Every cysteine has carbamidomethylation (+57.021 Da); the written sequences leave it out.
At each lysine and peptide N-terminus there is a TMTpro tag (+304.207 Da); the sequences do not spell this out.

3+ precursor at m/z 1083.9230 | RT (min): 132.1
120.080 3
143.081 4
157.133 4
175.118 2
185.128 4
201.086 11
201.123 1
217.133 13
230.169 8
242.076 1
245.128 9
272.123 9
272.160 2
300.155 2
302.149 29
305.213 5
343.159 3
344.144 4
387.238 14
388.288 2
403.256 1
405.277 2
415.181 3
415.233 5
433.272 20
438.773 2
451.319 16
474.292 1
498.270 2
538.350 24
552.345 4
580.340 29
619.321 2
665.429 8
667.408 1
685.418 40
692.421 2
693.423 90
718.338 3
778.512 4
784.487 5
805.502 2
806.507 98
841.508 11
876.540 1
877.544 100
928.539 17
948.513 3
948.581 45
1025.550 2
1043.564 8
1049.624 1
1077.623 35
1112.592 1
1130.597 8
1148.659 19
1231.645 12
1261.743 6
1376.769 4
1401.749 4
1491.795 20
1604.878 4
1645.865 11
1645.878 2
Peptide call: QFLLAAEAIDDIPFGITSN[+0.9840]SGVFSK, 0.99
Monoisotopic mass: 3248.7466 Da
Mass error: +0.2 ppm
Matched intensity: 93%
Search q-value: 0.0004
From protein: Protein disulfide-isomerase (P4hb, P09103)
Position in protein: 173-197
Order not fixed by the main ion series: P13-F14, G15-I16
Matched peaks: 120.080 (Imm-F); 143.081 (int AA); 157.133 (int LA-CO); 185.128 (int LA); 201.086 (int AE); 217.133 (int PF-CO); 245.128 (int PF); 272.123 (int AAE); 272.160 (int GIT); 300.155 (int AID); 302.149 (int PFG); 305.213 (tag ion); 343.159 (int AAEA); 344.144 (int IDD); 405.277 (a(1)); 415.181 (int AIDD); 415.233 (int IPFG); 433.272 (b(1)); 451.319 (y(1)); 538.350 (y(2)); 552.345 (a(2)); 580.340 (b(2)); 665.429 (a(3)); 667.408 (y(3)-H2O); 685.418 (y(3)); 693.423 (b(3)); 778.512 (a(4)); 784.487 (y(4)); 806.507 (b(4)); 841.508 (y(5)); 877.544 (b(5)); 928.539 (y(6)); 948.581 (b(6)); 1025.550 (y(7)-H2O); 1043.564 (y(7)); 1049.624 (a(7)); 1077.623 (b(7)); 1112.592 (y(8)-H2O); 1130.597 (y(8)); 1148.659 (b(8)); 1231.645 (y(9)); 1261.743 (b(9)); 1376.769 (b(10)); 1401.749 (y(11)); 1491.795 (b(11)); 1604.878 (b(12)); 1645.878 (y(13))

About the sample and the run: Sample origin: Mus musculus. Sample details: material: chondrocytes; extract: total protein (unenriched); fraction: 10. The peptides result from digestion with trypsin. Measurements were performed with Orbitrap Fusion Lumos as the instrument.